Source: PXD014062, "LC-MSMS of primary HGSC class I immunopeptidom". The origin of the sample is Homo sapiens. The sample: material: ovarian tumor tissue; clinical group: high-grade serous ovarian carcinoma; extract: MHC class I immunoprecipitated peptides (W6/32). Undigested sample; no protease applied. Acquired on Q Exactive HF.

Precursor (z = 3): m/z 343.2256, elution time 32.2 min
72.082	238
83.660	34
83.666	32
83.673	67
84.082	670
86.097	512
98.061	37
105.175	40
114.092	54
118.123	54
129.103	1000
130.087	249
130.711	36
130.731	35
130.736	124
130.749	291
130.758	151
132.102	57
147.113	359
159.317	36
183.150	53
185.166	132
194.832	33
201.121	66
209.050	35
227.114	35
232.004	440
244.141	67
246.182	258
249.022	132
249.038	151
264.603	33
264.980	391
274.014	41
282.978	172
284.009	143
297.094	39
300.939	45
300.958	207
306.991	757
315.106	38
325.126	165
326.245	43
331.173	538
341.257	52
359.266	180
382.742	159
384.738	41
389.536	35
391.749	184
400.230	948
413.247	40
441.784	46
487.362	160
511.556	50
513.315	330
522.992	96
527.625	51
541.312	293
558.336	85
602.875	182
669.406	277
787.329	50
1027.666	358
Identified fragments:
- y1 +K, 147.11
- y2 +V, 246.18
- y3 +I, 359.27
- y4 +K, 487.36
- b2 +SR, 244.14
- b3 +S, 331.17
- b5 +PL, 541.31
- b6 +K, 669.41
- b7^2 +I, 391.75
- y1-H2O, 129.10
- y1-NH3, 130.09
- y3-H2O, 341.26
- b2-NH3, 227.11
- b7-H2O^2, 382.74
- a5, 513.32
- precursor, 1027.67
- V immonium, 72.08
- K-NH3 immonium, 84.08
- L/I immonium, 86.10
Best hit: SRSPLKIVK (prob. 0.99)
Modified residues: none; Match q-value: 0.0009; Protein match: Band 4.1-like protein 3 (EPB41L3, Q9Y2J2); Protein's organism: Homo sapiens